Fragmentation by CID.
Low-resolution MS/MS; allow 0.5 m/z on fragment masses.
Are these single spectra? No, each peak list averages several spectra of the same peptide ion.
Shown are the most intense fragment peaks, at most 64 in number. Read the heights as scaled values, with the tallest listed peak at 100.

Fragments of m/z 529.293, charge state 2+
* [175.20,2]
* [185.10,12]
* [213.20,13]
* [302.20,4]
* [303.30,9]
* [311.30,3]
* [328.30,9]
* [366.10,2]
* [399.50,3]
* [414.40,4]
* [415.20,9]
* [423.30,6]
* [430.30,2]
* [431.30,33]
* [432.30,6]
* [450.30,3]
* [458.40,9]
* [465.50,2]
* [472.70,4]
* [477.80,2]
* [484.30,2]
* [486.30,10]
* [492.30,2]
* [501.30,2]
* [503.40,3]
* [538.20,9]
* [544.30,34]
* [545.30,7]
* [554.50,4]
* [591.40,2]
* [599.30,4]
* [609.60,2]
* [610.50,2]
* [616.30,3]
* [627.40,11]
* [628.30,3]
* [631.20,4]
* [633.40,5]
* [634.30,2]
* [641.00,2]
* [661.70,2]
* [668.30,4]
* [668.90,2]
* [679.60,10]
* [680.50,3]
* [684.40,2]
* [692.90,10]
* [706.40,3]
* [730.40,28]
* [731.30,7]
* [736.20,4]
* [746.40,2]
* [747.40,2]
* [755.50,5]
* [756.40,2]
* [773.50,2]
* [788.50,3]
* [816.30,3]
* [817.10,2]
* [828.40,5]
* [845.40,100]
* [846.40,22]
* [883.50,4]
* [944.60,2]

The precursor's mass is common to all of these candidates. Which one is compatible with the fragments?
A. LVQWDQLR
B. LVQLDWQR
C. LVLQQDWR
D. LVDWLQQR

Selected: D, LVDWLQQR. In terms of matched b and y ions, the counts are 7 for A, 10 for B, 8 for C and 15 for D.

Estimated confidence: almost certain
Peak labels: 175.20 y1, 303.30 y2, 431.30 y3, 544.30 y4, 730.40 y5, 845.40 y6, 423.30 y6++, 944.60 y7, 213.20 b2, 328.30 b3, 627.40 b5, 755.50 b6, 883.50 b7, 828.40 y6-NH3, 185.10 a2, 486.30 a4, 432.30 y3 M+1, 545.30 y4 M+1, 628.30 b5 M+1, 731.30 y5 M+1, 756.40 b6 M+1, 846.40 y6 M+1